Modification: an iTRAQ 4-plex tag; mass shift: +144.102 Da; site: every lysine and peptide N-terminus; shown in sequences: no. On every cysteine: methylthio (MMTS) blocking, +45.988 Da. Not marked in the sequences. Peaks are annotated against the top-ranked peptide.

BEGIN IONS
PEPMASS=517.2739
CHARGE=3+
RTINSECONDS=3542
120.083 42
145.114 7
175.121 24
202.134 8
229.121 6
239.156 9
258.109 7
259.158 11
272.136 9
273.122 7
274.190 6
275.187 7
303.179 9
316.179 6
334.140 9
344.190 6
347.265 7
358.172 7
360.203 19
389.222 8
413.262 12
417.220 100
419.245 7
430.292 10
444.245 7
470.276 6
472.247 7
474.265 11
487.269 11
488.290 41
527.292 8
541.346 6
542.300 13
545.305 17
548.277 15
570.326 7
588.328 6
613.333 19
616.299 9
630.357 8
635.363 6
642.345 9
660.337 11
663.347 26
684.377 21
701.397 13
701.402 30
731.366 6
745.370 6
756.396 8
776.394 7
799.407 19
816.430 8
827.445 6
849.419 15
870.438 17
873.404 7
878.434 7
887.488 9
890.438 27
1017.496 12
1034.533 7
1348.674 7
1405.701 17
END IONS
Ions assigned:
175.12 → y1
430.29 → y3
630.36 → y5
701.40 → y6
816.43 → y7
444.25 → y8(2+)
1034.53 → y9
1348.67 → y13
202.13 → b1
303.18 → b2
360.20 → b3
417.22 → b4
663.35 → b6
849.42 → b8
413.26 → y3-NH3
542.30 → y4-NH3
613.33 → y5-NH3
684.38 → y6-NH3
799.41 → y7-NH3
870.44 → y8-NH3
1017.50 → y9-NH3
275.19 → a2
635.36 → a6
258.11 → ADA internal
334.14 → FAD internal
120.08 → imm(F)
Candidate sequences:
1. GTGGVFADAAEVRR 99%
Modifications: only the fixed ones; Molecular formula: C63[13C]3H108N21[15N]O21; Share of listed intensity explained: 55%; Cleavages seen: 11 of 13; Source protein: DNA-directed RNA polymerase subunit beta' (rpoC, B7J461); Location: 522-535; Measured neutral mass: 1548.800 Da; Stretches of unproven order: A10-E11, V12-R13

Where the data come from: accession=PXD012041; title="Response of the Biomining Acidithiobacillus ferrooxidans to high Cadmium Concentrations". Species of origin: Acidithiobacillus ferrooxidans ATCC 53993. Recorded for this sample: strain: ATCC 53993; material: cells; itraq mix: control (114), adapted to 100 mM CdSO4 (115), 60 min shock in 75 mM CdSO4 (116). Proteins were cut into peptides with trypsin. Measured on TripleTOF 5600.